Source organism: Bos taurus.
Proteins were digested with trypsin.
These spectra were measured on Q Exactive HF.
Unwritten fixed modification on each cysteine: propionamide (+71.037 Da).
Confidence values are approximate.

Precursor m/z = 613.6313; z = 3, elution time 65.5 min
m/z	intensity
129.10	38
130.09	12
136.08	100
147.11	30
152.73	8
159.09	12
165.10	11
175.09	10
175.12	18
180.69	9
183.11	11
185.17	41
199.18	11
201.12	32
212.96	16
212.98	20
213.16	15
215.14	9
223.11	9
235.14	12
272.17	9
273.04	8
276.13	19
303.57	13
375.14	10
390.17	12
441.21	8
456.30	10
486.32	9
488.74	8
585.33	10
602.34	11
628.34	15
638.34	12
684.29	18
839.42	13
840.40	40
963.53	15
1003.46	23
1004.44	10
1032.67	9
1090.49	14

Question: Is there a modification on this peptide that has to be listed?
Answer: No, none.

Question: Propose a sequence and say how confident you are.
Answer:
- LVFQNFSYGVNEMYK, 0.99

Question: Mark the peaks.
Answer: 136.08: immonium Y, 185.17: a2, 840.40: y7, 129.10: y1-H2O, 147.11: y1, 1003.46: y8, 276.13: int FQ, 684.29: y5, 213.16: b2, 1090.49: y9, 130.09: y1-NH3, 602.34: b5, 375.14: int NEM, 441.21: y3

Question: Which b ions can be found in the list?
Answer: b2 and b5.